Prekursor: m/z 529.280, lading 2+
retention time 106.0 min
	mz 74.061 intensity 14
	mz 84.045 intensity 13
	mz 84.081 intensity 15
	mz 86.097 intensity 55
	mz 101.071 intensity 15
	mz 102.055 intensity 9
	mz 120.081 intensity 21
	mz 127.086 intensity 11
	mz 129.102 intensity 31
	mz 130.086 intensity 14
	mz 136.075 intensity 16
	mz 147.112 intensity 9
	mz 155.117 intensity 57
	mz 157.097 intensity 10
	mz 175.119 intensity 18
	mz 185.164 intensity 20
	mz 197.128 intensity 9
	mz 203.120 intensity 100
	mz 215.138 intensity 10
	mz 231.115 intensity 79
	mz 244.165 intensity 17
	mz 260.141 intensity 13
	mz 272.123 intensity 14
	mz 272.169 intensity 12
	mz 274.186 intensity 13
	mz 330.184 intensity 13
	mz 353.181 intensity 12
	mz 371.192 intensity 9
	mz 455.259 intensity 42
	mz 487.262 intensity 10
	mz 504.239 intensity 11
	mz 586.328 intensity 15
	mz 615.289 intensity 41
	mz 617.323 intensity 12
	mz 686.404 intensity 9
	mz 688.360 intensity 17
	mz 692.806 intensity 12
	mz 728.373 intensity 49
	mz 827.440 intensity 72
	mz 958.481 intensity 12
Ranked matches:
- VMVIC[Carbamidomethyl]PNPK (99%)
PTMs: carbamidomethylation on C5 | Chemical formula: C46H80N12O12S2 | Matched intensity: 59% | Cleavages seen: 7 of 8 | Neutral mass: 1056.545 Da | Order taken from the database: P6-N7
Annotated peaks:
m/z 147.112: y1+
m/z 244.165: y2+
m/z 455.259: y4+
m/z 615.289: y5+
m/z 728.373: y6+
m/z 827.440: y7+
m/z 958.481: y8+
m/z 231.115: b2+
m/z 330.184: b3+
m/z 129.102: y1-H2O+
m/z 130.086: y1-NH3+
m/z 203.120: a2+
m/z 84.081: imm K-NH3
m/z 86.097: imm L/I

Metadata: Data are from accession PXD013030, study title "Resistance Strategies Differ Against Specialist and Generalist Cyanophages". Recorded for this sample: organism: Synechococcus; treatment: cyanophage infection. Protease used: trypsin. Tandem mass spectra were obtained on Q Exactive by means of HCD fragmentation.